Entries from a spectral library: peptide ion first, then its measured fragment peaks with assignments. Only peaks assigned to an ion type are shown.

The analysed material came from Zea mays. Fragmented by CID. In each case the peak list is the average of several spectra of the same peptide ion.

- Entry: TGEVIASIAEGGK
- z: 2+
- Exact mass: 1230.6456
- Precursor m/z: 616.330
ProductMz  Rel. Int.  label
732.38  999  y8
845.46  879  y9
661.34  442  y7
288.11  318  b3
944.53  292  y10
387.18  241  b4
461.23  135  y5
574.31  129  y6
359.19  115  a4
500.26  92  b5
472.27  82  a5
390.19  75  y4
571.30  67  b6
714.37  59  y8-H2O
1073.57  55  y11
ID confidence: 0.99

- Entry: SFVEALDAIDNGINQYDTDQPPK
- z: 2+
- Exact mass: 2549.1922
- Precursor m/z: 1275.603
ProductMz  Rel. Int.  label
946.47  999  b9
341.21  977  y3
833.39  856  b8
1267.08  790  precursor-NH3 2+
762.35  579  b7
647.33  544  b6
1205.53  517  y10
800.37  390  y7
469.27  307  y4
963.43  271  y8
584.29  251  y5
1345.65  216  b13
463.21  213  b4
685.34  210  y6
815.38  192  b8-H2O
534.25  191  b5
1062.50  163  b10 isotope
1061.50  146  b10
ID confidence: 0.99

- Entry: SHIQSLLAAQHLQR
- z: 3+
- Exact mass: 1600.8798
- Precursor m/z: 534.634
ProductMz  Rel. Int.  label
823.44  999  y7
752.41  707  y6
553.31  533  y4
666.35  500  b6
681.37  464  y5
416.26  345  y3
936.53  345  y8
624.34  340  y11-NH3 2+
779.43  337  b7
553.26  332  b5
648.33  319  b6-H2O
689.39  318  y12 2+
568.82  262  y10 2+
225.09  238  b2
1136.64  208  y10
303.17  204  y2
338.18  195  b3
466.23  187  b4
638.35  167  a6
632.85  165  y11 2+
528.95  146  precursor-NH3 3+
735.38  131  y6-NH3
633.36  130  y11 2+ isotope
505.61  127  y13 3+
806.41  113  y7-NH3
412.23  94  y7 2+
425.74  91  b8 2+
277.16  89  y4 2+
850.47  81  b8
201.12  80  internal-SL
664.34  76  y5-NH3
851.46  74  b8 isotope
ID confidence: 0.99

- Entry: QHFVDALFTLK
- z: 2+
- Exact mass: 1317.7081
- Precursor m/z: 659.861
ProductMz  Rel. Int.  label
651.34  999  precursor-NH3 2+
807.45  381  y7
906.52  303  y8
1053.58  280  y9
396.16  265  b3-NH3
681.29  199  b6-NH3
249.09  188  b2-NH3
610.25  181  b5-NH3
794.38  174  b7-NH3
692.42  137  y6
595.82  111  y10 2+
495.23  109  b4-NH3
508.31  104  y4
361.24  83  y3
621.39  61  y5
941.45  46  b8-NH3
1042.49  41  b9-NH3
ID confidence: 0.99

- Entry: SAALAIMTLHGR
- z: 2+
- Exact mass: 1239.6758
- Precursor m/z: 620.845
ProductMz  Rel. Int.  label
898.48  999  y8
714.36  930  y6
827.44  831  y7
583.32  446  y5
414.23  276  b5
1011.56  208  y9
343.19  153  b4
230.11  133  b3
482.28  127  y4
369.19  116  y3
527.31  105  b6
506.28  101  y9 2+
541.80  100  y10 2+
396.22  98  b5-H2O
1082.60  93  y10
449.74  74  y8 2+
315.20  69  a4
386.23  66  a5
880.47  59  y8-H2O
697.34  54  y6-NH3
325.18  45  b4-H2O
509.30  41  b6-H2O
741.39  38  b8-H2O
696.35  32  y6-H2O
566.30  27  y5-NH3
ID confidence: 0.99